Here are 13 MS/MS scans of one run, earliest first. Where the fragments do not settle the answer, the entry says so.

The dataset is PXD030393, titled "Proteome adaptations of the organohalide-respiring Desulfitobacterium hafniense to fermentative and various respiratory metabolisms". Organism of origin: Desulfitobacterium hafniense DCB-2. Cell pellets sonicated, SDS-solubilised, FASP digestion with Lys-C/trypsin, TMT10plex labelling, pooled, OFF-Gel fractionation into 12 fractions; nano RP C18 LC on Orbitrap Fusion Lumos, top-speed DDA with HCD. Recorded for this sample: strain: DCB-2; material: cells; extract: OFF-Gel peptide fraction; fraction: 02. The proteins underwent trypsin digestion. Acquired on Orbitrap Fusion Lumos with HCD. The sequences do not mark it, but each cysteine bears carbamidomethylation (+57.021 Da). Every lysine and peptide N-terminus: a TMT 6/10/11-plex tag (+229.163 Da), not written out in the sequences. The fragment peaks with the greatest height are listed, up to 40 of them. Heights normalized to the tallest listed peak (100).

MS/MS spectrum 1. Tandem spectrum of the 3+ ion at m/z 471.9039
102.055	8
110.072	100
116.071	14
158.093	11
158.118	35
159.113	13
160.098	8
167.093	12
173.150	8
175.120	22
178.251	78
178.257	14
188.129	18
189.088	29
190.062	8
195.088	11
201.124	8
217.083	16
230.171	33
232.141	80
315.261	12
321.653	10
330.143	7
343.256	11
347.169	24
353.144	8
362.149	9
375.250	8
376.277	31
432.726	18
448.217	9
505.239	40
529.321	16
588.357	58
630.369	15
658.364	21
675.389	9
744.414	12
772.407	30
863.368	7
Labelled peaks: no ion series assigned
Peptide call: not identified

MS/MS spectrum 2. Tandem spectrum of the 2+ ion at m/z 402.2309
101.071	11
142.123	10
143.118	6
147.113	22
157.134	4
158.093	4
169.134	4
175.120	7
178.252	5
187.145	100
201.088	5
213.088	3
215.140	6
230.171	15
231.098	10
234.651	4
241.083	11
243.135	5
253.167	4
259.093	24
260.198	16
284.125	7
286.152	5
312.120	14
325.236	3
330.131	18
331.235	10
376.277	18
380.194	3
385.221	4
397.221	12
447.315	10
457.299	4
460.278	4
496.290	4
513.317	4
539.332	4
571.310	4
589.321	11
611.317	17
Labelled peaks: no ion series assigned
Peptide call: none found

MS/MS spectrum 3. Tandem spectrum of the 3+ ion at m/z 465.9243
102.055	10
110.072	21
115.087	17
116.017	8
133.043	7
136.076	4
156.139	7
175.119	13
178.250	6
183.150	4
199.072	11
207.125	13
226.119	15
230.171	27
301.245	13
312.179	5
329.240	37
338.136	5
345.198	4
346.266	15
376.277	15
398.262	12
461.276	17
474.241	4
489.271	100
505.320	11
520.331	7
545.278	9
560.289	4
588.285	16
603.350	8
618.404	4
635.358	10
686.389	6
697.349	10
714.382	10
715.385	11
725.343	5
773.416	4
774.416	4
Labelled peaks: no ion series assigned
Peptide call: no confident match

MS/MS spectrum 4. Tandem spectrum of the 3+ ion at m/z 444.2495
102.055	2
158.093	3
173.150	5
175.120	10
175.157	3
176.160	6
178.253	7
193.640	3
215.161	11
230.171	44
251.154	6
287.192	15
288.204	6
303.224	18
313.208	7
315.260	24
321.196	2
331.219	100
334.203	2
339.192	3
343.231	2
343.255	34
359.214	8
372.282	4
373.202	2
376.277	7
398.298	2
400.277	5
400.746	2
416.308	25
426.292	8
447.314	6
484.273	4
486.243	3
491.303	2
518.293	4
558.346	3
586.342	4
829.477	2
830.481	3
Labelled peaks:
- y1, 175.12
- y6^2, 373.20
- b1, 343.26
- b3, 586.34
- y1-NH3, 158.09
- y4-NH3, 486.24
- a1, 315.26
- a3, 558.35
- imm(E), 102.06
- cleaved tag, 230.17
Peptide call: LQDEIGRDR - less likely, 35% or none of these - more likely than not, 65%

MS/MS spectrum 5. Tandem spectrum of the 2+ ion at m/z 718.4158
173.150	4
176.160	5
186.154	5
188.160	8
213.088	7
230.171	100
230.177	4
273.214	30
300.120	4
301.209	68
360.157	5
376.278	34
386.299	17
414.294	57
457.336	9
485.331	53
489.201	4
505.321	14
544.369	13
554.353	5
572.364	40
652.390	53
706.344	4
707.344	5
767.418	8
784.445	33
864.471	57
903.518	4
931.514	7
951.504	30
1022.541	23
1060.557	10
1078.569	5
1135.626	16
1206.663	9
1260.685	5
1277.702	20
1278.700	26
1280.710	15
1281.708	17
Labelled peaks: no ion series assigned
Peptide call: none found

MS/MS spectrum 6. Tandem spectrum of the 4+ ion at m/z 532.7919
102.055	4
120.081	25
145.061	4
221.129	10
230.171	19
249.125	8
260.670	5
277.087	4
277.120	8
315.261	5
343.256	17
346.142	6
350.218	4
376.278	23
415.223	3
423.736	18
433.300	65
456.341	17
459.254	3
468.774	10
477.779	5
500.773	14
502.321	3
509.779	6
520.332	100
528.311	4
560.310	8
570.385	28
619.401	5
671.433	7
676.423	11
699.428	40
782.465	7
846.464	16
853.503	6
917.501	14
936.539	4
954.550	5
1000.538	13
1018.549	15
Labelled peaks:
- y1, 376.28
- y2, 433.30
- y3, 520.33
- y3^2, 260.67
- y4, 619.40
- y5, 676.42
- b1, 343.26
- b2, 456.34
- b3, 570.39
- b4, 699.43
- b5, 846.46
- b6, 917.50
- b7, 1018.55
- y3-H2O, 502.32
- b5-CH4SO, 782.47
- b6-CH4SO, 853.50
- b7-CH4SO, 954.55
- b7-H2O, 1000.54
- a1, 315.26
- a4, 671.43
- internal-SG, 145.06
- internal-TF-CO, 221.13
- internal-TF, 249.13
- internal-EM(+15.99), 277.09
- internal-FE, 277.12
- imm(E), 102.06
- imm(F), 120.08
- cleaved tag, 230.17
Peptide call: ILNEM(+15.99)ATFESAGVSGK - almost certain, 99%
Explained intensity: 85%
Order not fixed by the main ion series: F8-A11

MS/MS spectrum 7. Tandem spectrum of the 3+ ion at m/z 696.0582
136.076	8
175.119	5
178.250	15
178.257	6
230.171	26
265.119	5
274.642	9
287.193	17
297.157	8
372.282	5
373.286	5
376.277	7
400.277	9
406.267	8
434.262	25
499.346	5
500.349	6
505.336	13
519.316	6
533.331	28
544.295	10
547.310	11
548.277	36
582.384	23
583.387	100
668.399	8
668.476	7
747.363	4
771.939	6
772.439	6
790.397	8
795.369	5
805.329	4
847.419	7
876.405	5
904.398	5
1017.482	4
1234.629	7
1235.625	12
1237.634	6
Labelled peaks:
- y1, 175.12
- y13^2, 771.94
- b3, 544.30
- b9-H2O, 1237.63
- imm(Y), 136.08
- cleaved tag, 230.17
- y13^2+i, 772.44
Peptide call: QADPERLTDLAVPYLR - about even, 40% or none of these - about even, 60%

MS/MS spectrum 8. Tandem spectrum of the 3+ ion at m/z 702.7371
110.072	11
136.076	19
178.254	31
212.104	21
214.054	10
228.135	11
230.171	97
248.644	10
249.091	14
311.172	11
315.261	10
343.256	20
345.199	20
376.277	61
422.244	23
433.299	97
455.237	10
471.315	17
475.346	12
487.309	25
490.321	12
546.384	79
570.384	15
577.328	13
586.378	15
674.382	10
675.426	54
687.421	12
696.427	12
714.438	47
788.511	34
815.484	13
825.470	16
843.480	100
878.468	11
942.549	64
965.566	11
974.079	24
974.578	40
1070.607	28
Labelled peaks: no ion series assigned
Peptide call: unknown

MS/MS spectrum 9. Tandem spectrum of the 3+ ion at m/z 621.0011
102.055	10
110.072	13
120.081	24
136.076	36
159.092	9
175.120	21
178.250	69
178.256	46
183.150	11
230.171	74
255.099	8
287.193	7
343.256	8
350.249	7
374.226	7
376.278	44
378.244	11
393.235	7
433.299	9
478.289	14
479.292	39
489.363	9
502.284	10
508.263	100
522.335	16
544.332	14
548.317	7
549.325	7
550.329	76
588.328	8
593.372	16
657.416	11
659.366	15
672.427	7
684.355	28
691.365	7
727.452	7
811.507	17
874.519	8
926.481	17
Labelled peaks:
- y1, 175.12
- y4, 588.33
- y5, 659.37
- b1, 287.19
- b5, 684.36
- b7, 926.48
- imm(E), 102.06
- imm(Y), 136.08
- imm(W), 159.09
- cleaved tag, 230.17
Peptide call: GPEGNIEYLAWLNR - highly likely, 90%
Explained intensity: 26%
Order not fixed by the main ion series: P2-N5, I6-E7, Y8-L9, W11-N13

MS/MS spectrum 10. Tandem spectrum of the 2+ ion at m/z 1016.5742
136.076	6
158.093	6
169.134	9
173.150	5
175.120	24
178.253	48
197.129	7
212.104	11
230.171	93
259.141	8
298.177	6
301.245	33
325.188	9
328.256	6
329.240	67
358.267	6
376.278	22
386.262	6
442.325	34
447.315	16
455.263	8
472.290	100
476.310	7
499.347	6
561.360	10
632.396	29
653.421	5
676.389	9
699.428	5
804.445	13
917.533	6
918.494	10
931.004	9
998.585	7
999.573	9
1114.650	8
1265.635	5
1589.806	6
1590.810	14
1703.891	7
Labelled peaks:
- y1, 175.12
- y10, 1114.65
- y15, 1703.89
- b1, 329.24
- b2, 476.31
- b4, 676.39
- b6, 918.49
- y1-NH3, 158.09
- a1, 301.25
- internal-PVT, 298.18
- internal-QPV, 325.19
- cleaved tag, 230.17
Peptide call: VFAENQPVTSIVETIR - more likely than not, 75% or none of these - less likely, 25%

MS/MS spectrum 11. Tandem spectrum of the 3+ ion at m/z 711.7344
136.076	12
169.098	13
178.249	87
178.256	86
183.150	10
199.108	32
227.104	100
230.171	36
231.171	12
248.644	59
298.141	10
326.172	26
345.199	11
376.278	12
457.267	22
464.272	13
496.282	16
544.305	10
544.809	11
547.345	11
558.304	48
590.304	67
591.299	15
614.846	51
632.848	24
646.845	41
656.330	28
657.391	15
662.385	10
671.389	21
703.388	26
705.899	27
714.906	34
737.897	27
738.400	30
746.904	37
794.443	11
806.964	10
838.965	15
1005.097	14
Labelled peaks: no ion series assigned
Peptide call: no peptide assigned

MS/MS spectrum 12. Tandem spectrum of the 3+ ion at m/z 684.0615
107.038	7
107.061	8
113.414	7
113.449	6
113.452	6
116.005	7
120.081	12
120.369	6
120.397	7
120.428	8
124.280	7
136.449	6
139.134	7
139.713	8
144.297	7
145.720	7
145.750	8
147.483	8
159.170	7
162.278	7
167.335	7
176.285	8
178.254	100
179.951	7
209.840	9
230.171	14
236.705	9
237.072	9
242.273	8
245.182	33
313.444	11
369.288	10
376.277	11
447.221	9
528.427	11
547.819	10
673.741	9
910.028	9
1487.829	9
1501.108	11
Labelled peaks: no ion series assigned
Peptide call: none found

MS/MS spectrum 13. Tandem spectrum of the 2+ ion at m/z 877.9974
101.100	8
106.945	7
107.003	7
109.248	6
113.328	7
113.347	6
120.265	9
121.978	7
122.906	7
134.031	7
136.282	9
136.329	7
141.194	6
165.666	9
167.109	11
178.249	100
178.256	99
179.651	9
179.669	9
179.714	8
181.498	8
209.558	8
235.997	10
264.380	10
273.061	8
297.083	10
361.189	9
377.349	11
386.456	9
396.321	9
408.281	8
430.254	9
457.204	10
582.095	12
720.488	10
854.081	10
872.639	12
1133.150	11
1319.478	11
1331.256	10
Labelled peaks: no ion series assigned
Peptide call: none found